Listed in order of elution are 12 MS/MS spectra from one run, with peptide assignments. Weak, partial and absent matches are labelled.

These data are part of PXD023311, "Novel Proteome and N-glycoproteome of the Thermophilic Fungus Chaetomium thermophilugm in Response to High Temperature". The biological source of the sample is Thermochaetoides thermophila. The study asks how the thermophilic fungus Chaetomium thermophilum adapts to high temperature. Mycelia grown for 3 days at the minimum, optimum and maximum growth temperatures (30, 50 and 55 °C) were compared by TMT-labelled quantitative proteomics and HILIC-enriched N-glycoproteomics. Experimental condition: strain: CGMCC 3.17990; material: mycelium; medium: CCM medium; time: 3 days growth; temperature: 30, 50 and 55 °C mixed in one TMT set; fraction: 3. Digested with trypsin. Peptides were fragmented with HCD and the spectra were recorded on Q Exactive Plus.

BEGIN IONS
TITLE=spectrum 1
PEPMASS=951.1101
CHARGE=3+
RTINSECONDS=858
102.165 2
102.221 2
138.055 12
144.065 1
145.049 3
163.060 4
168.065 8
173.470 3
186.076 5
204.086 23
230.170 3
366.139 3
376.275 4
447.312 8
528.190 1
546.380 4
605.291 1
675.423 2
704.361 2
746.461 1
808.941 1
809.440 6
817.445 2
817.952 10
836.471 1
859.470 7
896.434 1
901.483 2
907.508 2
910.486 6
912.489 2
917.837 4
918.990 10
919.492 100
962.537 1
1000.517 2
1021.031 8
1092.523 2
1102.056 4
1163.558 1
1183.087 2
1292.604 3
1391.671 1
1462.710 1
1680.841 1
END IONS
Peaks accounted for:
376.275,y1
447.312,y2
546.380,y3
675.423,y4
746.461,y5
962.537,y7
138.055,oxonium HexNAc fragment
144.065,oxonium HexNAc fragment
168.065,oxonium HexNAc-2H2O
186.076,oxonium HexNAc-H2O
204.086,oxonium HexNAc
366.139,oxonium HexHexNAc
528.190,oxonium Hex2HexNAc
817.952,Y0 2+
919.492,Y1 2+
1021.031,Y2 2+
1102.056,Y3 2+
1183.087,Y4 2+
230.170,tag ion
Best match: (tmt)-SLN(HexNAc2Hex5)ESEAEVAK(tmt)
How sure: 0.90
Cleavages seen: 6 of 10
Precursor neutral mass: 2850.308 Da

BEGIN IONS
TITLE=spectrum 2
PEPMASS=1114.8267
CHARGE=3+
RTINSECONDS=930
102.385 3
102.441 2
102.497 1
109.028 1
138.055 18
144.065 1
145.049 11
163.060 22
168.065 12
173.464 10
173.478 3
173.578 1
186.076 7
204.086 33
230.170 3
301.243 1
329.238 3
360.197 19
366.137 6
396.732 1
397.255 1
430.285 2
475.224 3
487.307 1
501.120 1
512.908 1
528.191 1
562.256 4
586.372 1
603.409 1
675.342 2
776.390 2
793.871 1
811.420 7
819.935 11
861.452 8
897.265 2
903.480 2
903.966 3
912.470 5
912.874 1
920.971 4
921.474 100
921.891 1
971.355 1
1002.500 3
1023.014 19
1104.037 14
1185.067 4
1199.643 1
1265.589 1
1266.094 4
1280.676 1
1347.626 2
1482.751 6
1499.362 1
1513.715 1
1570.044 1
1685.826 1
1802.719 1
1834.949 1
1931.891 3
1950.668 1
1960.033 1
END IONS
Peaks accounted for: no assignments
Best match: no peptide assigned
Precursor neutral mass: 3341.458 Da

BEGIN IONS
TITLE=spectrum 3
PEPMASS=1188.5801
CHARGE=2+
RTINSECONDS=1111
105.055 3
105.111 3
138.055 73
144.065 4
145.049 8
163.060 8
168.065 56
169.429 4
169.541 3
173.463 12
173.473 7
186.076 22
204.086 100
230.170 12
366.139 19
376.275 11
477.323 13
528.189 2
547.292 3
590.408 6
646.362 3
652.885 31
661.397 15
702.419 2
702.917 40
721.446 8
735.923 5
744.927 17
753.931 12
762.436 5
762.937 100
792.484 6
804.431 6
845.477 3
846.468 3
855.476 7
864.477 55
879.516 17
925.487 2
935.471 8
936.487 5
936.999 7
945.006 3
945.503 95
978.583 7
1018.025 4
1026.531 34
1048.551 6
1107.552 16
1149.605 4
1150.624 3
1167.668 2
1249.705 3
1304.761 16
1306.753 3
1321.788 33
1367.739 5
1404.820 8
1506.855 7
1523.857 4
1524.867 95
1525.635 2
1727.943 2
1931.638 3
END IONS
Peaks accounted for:
376.275,y1
477.323,y2
590.408,y3
721.446,y4
792.484,y5
879.516,y6
978.583,y7
845.477,b6
138.055,oxonium HexNAc fragment
144.065,oxonium HexNAc fragment
168.065,oxonium HexNAc-2H2O
186.076,oxonium HexNAc-H2O
204.086,oxonium HexNAc
366.139,oxonium HexHexNAc
528.189,oxonium Hex2HexNAc
661.397,Y0 2+
762.937,Y1 2+
864.477,Y2 2+
945.503,Y3 2+
1026.531,Y4 2+
1107.552,Y5 2+
1321.788,Y0
1524.867,Y1
1727.943,Y2
230.170,tag ion
Best match: (tmt)-N(HexNAc2Hex4)VSAMITK(tmt)
How sure: 0.90
Cleavages seen: 7 of 7
Precursor neutral mass: 2375.146 Da

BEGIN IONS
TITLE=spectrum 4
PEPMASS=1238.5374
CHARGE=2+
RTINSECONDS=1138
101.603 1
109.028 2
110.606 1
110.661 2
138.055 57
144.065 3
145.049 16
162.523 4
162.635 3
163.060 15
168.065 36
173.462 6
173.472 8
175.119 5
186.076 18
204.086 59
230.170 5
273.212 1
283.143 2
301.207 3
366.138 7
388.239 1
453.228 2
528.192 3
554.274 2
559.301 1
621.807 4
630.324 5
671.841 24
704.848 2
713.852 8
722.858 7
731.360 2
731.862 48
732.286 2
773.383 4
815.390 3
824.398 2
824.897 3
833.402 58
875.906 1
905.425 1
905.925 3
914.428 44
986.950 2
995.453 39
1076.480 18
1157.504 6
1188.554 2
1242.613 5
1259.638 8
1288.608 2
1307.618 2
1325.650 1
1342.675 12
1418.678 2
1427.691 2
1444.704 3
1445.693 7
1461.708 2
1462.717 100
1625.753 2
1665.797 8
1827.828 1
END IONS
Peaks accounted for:
175.119,y1
453.228,y3
554.274,y4
815.390,y6
301.207,b1
388.239,b2
559.301,b4
273.212,a1
138.055,oxonium HexNAc fragment
144.065,oxonium HexNAc fragment
168.065,oxonium HexNAc-2H2O
186.076,oxonium HexNAc-H2O
204.086,oxonium HexNAc
366.138,oxonium HexHexNAc
528.192,oxonium Hex2HexNAc
630.324,Y0 2+
731.862,Y1 2+
833.402,Y2 2+
914.428,Y3 2+
995.453,Y4 2+
1076.480,Y5 2+
1259.638,Y0
1462.717,Y1
1665.797,Y2
230.170,tag ion
Best match: (tmt)-ASGN(HexNAc2Hex5)FTFMR
How sure: 0.90
Cleavages seen: 7 of 8
Precursor neutral mass: 2475.060 Da

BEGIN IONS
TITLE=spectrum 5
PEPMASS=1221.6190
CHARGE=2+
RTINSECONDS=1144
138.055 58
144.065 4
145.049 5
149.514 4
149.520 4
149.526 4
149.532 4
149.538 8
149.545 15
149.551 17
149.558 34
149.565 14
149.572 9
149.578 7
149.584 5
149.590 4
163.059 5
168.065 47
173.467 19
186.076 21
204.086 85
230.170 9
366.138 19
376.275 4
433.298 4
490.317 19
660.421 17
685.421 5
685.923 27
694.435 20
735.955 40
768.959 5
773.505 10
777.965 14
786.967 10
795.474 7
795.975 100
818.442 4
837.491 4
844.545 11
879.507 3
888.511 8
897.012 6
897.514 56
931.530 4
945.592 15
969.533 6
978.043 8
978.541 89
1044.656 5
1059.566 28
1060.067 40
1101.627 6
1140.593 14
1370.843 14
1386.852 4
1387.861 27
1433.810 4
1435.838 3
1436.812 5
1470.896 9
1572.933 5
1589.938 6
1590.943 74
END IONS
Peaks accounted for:
376.275,y1
433.298,y2
490.317,y3
660.421,y5
773.505,y6
844.545,y7
945.592,y8
1044.656,y9
138.055,oxonium HexNAc fragment
144.065,oxonium HexNAc fragment
168.065,oxonium HexNAc-2H2O
186.076,oxonium HexNAc-H2O
204.086,oxonium HexNAc
366.138,oxonium HexHexNAc
694.435,Y0 2+
795.975,Y1 2+
897.514,Y2 2+
978.541,Y3 2+
1059.566,Y4 2+
1140.593,Y5 2+
1387.861,Y0
1590.943,Y1
230.170,tag ion
1060.067,Y4 2+ isotope
Best match: (tmt)-N(HexNAc2Hex4)VTALGIGGK(tmt)
How sure: 0.90
Cleavages seen: 8 of 9
Precursor neutral mass: 2441.223 Da

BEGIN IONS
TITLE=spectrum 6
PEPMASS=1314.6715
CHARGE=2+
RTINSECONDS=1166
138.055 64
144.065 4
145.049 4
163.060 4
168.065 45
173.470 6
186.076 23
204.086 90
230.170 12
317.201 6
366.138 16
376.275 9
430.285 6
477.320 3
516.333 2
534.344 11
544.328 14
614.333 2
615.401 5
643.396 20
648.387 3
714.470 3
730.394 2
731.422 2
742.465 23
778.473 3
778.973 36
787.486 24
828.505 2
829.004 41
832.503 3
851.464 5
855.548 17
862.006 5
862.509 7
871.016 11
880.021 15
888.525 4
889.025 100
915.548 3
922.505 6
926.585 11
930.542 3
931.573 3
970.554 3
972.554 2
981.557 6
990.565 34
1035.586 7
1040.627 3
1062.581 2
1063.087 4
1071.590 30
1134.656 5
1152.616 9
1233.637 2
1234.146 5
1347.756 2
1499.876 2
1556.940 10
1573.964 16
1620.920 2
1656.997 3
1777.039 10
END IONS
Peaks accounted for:
376.275,y1
477.320,y2
534.344,y3
648.387,y4
832.503,y6
931.573,y7
317.201,b1
430.285,b2
544.328,b3
643.396,b4
742.465,b5
855.548,b6
926.585,b7
1040.627,b8
516.333,a3
615.401,a4
714.470,a5
138.055,oxonium HexNAc fragment
144.065,oxonium HexNAc fragment
168.065,oxonium HexNAc-2H2O
186.076,oxonium HexNAc-H2O
204.086,oxonium HexNAc
366.138,oxonium HexHexNAc
787.486,Y0 2+
889.025,Y1 2+
990.565,Y2 2+
1071.590,Y3 2+
1152.616,Y4 2+
1233.637,Y5 2+
1573.964,Y0
1777.039,Y1
230.170,tag ion
1234.146,Y5 2+ isotope
Best match: (tmt)-SLNVVLAN(HexNAc2Hex4)GTK(tmt)
How sure: 0.90
Cleavages seen: 10 of 10
Precursor neutral mass: 2627.328 Da

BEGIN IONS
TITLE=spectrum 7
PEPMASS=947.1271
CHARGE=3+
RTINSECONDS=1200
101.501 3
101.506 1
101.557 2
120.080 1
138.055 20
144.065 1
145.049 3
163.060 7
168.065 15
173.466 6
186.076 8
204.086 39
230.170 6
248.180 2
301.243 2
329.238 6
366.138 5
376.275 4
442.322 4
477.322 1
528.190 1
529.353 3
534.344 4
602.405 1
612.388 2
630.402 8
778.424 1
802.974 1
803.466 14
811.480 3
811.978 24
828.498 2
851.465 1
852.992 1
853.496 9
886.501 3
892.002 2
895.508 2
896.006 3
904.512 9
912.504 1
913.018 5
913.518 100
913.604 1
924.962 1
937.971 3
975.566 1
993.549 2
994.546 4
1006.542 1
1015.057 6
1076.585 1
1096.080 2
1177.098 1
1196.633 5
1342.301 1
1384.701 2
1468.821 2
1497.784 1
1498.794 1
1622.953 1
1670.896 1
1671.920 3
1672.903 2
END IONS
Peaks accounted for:
376.275,y1
477.322,y2
534.344,y3
993.549,y7
329.238,b1
442.322,b2
529.353,b3
630.402,b4
828.498,b6
975.566,b7
778.424,y5-NH3
1076.585,y8-H2O
612.388,b4-H2O
301.243,a1
602.405,a4
138.055,oxonium HexNAc fragment
144.065,oxonium HexNAc fragment
168.065,oxonium HexNAc-2H2O
186.076,oxonium HexNAc-H2O
204.086,oxonium HexNAc
366.138,oxonium HexHexNAc
528.190,oxonium Hex2HexNAc
811.978,Y0 2+
913.518,Y1 2+
1015.057,Y2 2+
1096.080,Y3 2+
1177.098,Y4 2+
1622.953,Y0
120.080,imm(F)
230.170,tag ion
Best match: (tmt)-VLSTPTFN(HexNAc2Hex5)GTK(tmt)
How sure: 0.90
Cleavages seen: 9 of 10
Precursor neutral mass: 2838.359 Da

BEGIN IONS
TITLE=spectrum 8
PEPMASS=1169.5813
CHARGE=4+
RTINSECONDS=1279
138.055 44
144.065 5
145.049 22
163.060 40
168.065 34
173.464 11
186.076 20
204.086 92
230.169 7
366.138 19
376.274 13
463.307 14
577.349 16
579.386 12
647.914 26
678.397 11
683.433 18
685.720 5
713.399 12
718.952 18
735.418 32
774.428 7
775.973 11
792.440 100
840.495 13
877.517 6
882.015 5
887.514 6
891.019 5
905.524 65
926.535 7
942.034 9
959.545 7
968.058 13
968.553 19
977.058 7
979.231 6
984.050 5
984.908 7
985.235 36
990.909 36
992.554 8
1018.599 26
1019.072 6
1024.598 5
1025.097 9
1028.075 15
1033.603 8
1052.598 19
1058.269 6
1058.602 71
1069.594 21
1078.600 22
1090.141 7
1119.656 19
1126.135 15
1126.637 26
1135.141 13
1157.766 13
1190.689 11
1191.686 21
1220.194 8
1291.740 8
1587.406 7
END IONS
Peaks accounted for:
376.274,y1
463.307,y2
577.349,y3
678.397,y4
735.418,y5
792.440,y6
905.524,y7
1018.599,y8
1119.656,y9
1190.689,y10
1291.740,y11
1157.766,b7
579.386,b7 2+
647.914,b8 2+
683.433,b9 2+
718.952,b10 2+
775.973,b11 2+
840.495,b12 2+
891.019,b13 2+
926.535,b14 2+
977.058,b15 2+
1033.603,b16 2+
1090.141,b17 2+
774.428,y6-H2O
887.514,y7-H2O
882.015,b13-H2O 2+
968.058,b15-H2O 2+
968.553,b15-NH3 2+
1024.598,b16-H2O 2+
1025.097,b16-NH3 2+
138.055,oxonium HexNAc fragment
144.065,oxonium HexNAc fragment
168.065,oxonium HexNAc-2H2O
186.076,oxonium HexNAc-H2O
204.086,oxonium HexNAc
366.138,oxonium HexHexNAc
990.909,Y0 3+
1058.602,Y1 3+
1587.406,Y1 2+
230.169,tag ion
1191.686,y10 isotope
Best match: (tmt)-K(tmt)LSGVTIHAAN(HexNAc2Hex8)ETATILGGTNSK(tmt) isolated at M+2
How sure: 0.90
Cleavages seen: 16 of 22
Precursor neutral mass: 4674.296 Da (M+2 peak)

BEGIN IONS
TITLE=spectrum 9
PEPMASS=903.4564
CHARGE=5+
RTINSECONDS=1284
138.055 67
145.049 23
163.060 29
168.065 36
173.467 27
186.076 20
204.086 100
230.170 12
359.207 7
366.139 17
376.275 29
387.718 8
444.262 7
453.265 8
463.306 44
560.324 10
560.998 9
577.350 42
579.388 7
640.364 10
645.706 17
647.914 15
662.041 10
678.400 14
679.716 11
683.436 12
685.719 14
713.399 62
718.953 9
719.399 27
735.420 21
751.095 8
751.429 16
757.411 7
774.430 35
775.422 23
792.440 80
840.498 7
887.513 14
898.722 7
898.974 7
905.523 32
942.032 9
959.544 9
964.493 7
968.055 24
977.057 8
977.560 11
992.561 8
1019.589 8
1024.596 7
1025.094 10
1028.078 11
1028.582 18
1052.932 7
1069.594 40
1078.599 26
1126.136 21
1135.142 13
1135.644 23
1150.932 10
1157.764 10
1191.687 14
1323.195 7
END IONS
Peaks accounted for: no assignments
Best match: unassigned
Precursor neutral mass: 4512.246 Da

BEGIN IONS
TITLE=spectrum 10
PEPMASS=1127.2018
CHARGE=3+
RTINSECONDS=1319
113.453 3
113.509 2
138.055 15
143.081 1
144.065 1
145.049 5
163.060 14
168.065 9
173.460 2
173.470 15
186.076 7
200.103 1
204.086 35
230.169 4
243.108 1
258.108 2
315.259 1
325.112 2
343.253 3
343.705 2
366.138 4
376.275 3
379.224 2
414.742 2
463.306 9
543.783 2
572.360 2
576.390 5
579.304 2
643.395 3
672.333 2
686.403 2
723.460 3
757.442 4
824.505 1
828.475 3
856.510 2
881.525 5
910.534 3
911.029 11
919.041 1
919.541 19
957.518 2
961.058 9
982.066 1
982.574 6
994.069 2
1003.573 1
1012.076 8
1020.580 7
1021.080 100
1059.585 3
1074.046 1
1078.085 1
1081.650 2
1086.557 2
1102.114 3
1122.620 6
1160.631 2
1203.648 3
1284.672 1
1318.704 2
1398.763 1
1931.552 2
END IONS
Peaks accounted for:
376.275,y1
463.306,y2
576.390,y3
723.460,y4
824.505,y5
881.525,y6
982.574,y7
1081.650,y8
343.253,b1
572.360,b3
643.395,b4
757.442,b5
856.510,b6
315.259,a1
138.055,oxonium HexNAc fragment
144.065,oxonium HexNAc fragment
168.065,oxonium HexNAc-2H2O
186.076,oxonium HexNAc-H2O
204.086,oxonium HexNAc
366.138,oxonium HexHexNAc
919.541,Y0 2+
1021.080,Y1 2+
1122.620,Y2 2+
1203.648,Y3 2+
1284.672,Y4 2+
200.103,int. QA
230.169,tag ion
Best match: (tmt)-ITQAN(HexNAc2Hex7)VTGTFISK(tmt) isolated at M+1
How sure: 0.90
Cleavages seen: 11 of 12
Precursor neutral mass: 3378.584 Da (M+1 peak)

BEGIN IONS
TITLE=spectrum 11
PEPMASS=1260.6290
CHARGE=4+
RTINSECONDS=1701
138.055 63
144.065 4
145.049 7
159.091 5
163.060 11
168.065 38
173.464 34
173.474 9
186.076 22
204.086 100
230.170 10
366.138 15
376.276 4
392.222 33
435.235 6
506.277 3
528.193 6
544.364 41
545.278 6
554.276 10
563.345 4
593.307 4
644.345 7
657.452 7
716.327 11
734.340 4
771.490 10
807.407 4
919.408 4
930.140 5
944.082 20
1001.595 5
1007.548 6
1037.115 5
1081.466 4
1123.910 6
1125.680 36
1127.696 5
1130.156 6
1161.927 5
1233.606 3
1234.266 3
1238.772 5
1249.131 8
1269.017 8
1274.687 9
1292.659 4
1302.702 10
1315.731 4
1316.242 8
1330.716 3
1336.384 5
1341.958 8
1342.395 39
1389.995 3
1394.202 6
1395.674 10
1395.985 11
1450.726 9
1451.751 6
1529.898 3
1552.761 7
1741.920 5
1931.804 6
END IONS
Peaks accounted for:
376.276,y1
544.364,y3
657.452,y4
771.490,y5
1125.680,y9
563.345,y9 2+
1238.772,y10
1529.898,y13
944.082,y14 2+
1001.595,y15 2+
1037.115,y16 2+
1130.156,y17 2+
1315.731,y20 2+
545.278,b3
644.345,b4
807.407,b5
1292.659,b19 2+
138.055,oxonium HexNAc fragment
144.065,oxonium HexNAc fragment
168.065,oxonium HexNAc-2H2O
186.076,oxonium HexNAc-H2O
204.086,oxonium HexNAc
366.138,oxonium HexHexNAc
528.193,oxonium Hex2HexNAc
1274.687,Y0 3+
1342.395,Y1 3+
435.235,int. HIPS
159.091,imm(W)
230.170,tag ion
1316.242,y20 2+ isotope
Best match: (tmt)-DEAVYN(HexNAc2Hex5)GTILEEWADK(tmt)PGHIPSAVNLPAK(tmt) isolated at M+1
How sure: 0.90
Cleavages seen: 15 of 28
Precursor neutral mass: 5038.487 Da (M+1 peak)

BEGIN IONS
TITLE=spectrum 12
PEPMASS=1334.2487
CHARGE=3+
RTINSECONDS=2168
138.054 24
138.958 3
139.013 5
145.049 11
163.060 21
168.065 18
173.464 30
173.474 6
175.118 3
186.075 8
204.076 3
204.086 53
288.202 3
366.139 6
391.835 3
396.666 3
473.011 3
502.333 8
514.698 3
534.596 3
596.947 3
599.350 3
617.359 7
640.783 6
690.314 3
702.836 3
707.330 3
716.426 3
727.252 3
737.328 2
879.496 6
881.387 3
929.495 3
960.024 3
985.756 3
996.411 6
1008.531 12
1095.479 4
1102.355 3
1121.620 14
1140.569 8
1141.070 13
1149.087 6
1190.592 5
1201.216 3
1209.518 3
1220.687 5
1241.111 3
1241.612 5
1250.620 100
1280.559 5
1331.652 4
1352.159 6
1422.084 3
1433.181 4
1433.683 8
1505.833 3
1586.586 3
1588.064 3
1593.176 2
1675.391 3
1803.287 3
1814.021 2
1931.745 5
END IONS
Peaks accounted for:
175.118,y1
288.202,y2
502.333,y4
617.359,y5
716.426,y6
879.496,y7
1008.531,y8
1121.620,y9
1220.687,y10
599.350,y5-H2O
138.054,oxonium HexNAc fragment
168.065,oxonium HexNAc-2H2O
186.075,oxonium HexNAc-H2O
204.086,oxonium HexNAc
366.139,oxonium HexHexNAc
1149.087,Y0 2+
1250.620,Y1 2+
1352.159,Y2 2+
1433.181,Y3 2+
1433.683,Y3 2+ isotope
Best match: (tmt)-N(HexNAc2Hex8)C(cam)SSDVNAVIEYVDTILR isolated at M+1
How sure: 0.90
Cleavages seen: 9 of 17
Precursor neutral mass: 3999.724 Da (M+1 peak)